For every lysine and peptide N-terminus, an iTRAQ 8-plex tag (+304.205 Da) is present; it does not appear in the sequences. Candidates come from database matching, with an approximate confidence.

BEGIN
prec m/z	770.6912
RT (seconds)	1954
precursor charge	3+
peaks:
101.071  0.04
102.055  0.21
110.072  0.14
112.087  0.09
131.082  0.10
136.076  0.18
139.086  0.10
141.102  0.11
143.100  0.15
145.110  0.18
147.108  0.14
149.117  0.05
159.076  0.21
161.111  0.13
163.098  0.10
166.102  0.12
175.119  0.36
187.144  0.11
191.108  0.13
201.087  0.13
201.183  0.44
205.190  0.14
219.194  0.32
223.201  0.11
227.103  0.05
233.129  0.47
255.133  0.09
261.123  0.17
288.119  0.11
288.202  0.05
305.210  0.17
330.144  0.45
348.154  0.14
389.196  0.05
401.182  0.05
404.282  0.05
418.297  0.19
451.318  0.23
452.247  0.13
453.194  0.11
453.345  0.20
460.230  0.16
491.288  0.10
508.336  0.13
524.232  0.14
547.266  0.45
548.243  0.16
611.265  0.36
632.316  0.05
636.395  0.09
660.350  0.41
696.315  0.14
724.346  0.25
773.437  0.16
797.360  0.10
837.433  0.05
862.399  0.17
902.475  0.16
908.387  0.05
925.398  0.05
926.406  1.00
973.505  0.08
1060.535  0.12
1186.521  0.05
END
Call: M[Oxidation]EDTEPYSAELLSAMM[Oxidation]R
Match confidence: 0.60
Alternatives: M[Oxidation]EDTEPYSAELLSAM[Oxidation]MR - 0.40
The site of the modification is ambiguous.
Neutral mass: 2309.052 Da
Marked peaks, assuming the first: 175.12 y1; 453.19 y3; 227.10 y3^2; 524.23 y4; 611.27 y5; 724.35 y6; 837.43 y7; 452.25 b1; 696.32 b3; 797.36 b4; 926.41 b5; 1186.52 b7; 389.20 y3-64; 460.23 y4-64; 547.27 y5-64; 660.35 y6-64; 773.44 y7-64; 902.48 y8-64; 632.32 b3-64; 908.39 b5-18; 288.12 int SAE; 330.14 int PYS-18; 348.15 int PYS; 102.06 E immonium; 112.09 R-17 immonium; 136.08 Y immonium; 305.21 tag ion

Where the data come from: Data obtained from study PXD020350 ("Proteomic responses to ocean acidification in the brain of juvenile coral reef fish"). The specimen is from Acanthochromis polyacanthus. The study examines how elevated CO2 (short-term, long-term developmental and inter-generational exposure) affects the brain proteome of 5-week-old juvenile spiny damselfish whose parents were either behaviourally sensitive or tolerant to elevated CO2. Pools of three brains per treatment and parental phenotype were labelled with iTRAQ 8-plex, giving two experiments (two family lines) each mixing four CO2 treatments for two parental phenotypes. Experimental condition: material: whole brain; time: juvenile, 5 weeks old; extract: protein, tryptic peptides, SCX fractionated; mixed channels: control and elevated CO2 (short-term, long-term, inter-generational) for sensitive and tolerant parental phenotypes. Proteins were subjected to digestion with trypsin. Source instrument: Q Exactive HF.